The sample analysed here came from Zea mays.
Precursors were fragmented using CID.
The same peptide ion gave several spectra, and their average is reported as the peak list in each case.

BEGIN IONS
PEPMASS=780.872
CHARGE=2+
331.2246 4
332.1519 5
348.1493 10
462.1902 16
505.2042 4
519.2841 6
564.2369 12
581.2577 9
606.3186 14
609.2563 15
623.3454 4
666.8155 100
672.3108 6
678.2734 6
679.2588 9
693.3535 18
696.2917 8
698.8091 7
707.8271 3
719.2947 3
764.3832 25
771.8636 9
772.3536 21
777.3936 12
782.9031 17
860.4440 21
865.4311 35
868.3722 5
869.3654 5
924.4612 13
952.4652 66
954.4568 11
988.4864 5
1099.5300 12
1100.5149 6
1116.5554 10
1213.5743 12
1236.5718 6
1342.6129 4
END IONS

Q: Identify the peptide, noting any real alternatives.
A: FAENFSTASSC[Carbamidomethyl]VIK, secure

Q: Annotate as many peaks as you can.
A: b3 at 348.15, b4 at 462.19, y4 at 519.28, a5 at 581.26, y5 at 606.32, b5 at 609.26, b6-H2O at 678.27, b6-NH3 at 679.26, y6 at 693.35, b6 at 696.29, y13-NH3 2+ at 698.81, y7 at 764.38, parent-H2O 2+ at 771.86, parent-NH3 2+ at 772.35, y8 at 865.43, b8 at 868.37, b8 isotope at 869.37, y9 at 952.47, y10 at 1099.53, y10 isotope at 1100.51, y11 at 1213.57, y12 at 1342.61

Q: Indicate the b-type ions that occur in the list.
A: b3, b4, b5, b6 and b8.

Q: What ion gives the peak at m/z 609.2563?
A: The identity of the m/z 609.2563 peak is b5: the first 5 residues (FAENF), charge 1+.

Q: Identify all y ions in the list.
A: y4, y5, y6, y7, y8, y9, y10, y11 and y12.